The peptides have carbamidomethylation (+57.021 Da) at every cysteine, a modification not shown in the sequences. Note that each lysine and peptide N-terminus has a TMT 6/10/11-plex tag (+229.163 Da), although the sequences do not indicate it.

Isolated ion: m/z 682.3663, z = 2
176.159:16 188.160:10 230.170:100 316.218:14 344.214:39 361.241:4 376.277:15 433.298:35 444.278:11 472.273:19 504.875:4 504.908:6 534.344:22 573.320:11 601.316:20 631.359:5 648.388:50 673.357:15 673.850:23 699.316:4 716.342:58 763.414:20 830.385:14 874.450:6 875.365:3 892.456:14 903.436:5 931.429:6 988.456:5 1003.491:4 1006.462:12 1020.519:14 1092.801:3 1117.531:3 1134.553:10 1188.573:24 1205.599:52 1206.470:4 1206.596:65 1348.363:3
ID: NQEDNTGK (very strong, 99%)
Mods: only the fixed ones | Formula: C50[13C]8H96N14[15N]2O21 | Monoisotopic mass: 1362.7145 Da | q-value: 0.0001 | From protein: DNA ligase 1 (LIG1, P18858) | Residues: 590-597 | Observed mass: 1362.718 Da | Residues the ladder does not order: none
Marked peaks: intact tag = 230.170, a1 = 316.218, b1 = 344.214, y1 = 376.277, y2 = 433.298, a2 = 444.278, b2 = 472.273, y3 = 534.344, a3 = 573.320, b3 = 601.316, y4-NH3 = 631.359, y4 = 648.388, precursor-H2O++ = 673.357, precursor-NH3++ = 673.850, b4-NH3 = 699.316, b4 = 716.342, y5 = 763.414, b5 = 830.385, y6-H2O = 874.450, y6 = 892.456, a6 = 903.436, b6 = 931.429, b7 = 988.456, y7-NH3 = 1003.491, y7 = 1020.519

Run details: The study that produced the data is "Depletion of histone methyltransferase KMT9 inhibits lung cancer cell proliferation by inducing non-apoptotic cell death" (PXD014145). Sample source (organism): Homo sapiens. Cells lysed in RapiGest/HEPES, reduced (DTT), alkylated (iodoacetamide), two-step trypsin digestion, iST desalting, TMT-10plex labelling, high-pH reversed-phase fractionation; nanoLC C18 on Q Exactive Plus, DDA top-10. Experimental condition: strain: A549; material: cells; time: 3 days after transfection; medium: DMEM with 10% fetal calf serum; mixed conditions: siControl and siKMT9alpha knock-down, 4 replicates each. The peptides come from proteins digested with trypsin. Precursor fragmentation: HCD.